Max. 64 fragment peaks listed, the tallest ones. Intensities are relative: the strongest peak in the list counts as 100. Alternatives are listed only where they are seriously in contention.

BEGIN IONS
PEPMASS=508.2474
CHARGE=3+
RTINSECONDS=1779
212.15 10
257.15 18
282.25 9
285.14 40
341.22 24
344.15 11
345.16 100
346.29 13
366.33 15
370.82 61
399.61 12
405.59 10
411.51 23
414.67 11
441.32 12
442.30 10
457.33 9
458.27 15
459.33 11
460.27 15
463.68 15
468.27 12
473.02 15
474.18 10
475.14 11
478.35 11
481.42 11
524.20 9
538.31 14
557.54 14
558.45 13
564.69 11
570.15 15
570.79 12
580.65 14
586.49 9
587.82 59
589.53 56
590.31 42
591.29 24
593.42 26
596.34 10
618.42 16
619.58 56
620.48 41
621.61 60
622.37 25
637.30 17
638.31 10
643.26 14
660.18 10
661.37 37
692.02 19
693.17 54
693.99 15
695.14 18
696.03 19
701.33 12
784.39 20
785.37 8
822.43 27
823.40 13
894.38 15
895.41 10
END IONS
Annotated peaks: 257.15 = a_2 | 285.14 = b_2 | 345.16 = y_2 | 441.32 = b_4 | 460.27 = y_3 | 468.27 = y_7²⁺ | 589.53 = b_10²⁺ | 596.34 = y_4 | 619.58 = y_10²⁺ | 693.17 = y_11²⁺ | 701.33 = b_6 | 822.43 = y_6 | 823.40 = y_6 isotope
Leading candidate: HFVGM[+15.9949]LPEK[+8.0142]DC[+57.0215]R[+10.0083]
Estimated confidence: firm
Calculated mass: 1521.7187 Da | Explained intensity: 31% | Protein match: Destrin (DSTN, P60981) | Taxon: Homo sapiens | Observed mass: 1521.720 Da

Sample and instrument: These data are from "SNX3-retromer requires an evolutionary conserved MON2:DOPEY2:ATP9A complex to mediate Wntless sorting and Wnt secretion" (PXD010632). Origin (species): Homo sapiens. Experimental condition: strain: RPE-1; material: cell lysate; extract: GFP nanotrap immunoprecipitation; silac channels: GFP (light), GFP-SNX3 (medium), GFP-SNX12 (heavy). Digestion: trypsin. Recorded with CID fragmentation (instrument: LTQ Orbitrap Velos). Fragment m/z values are accurate only to about 0.5.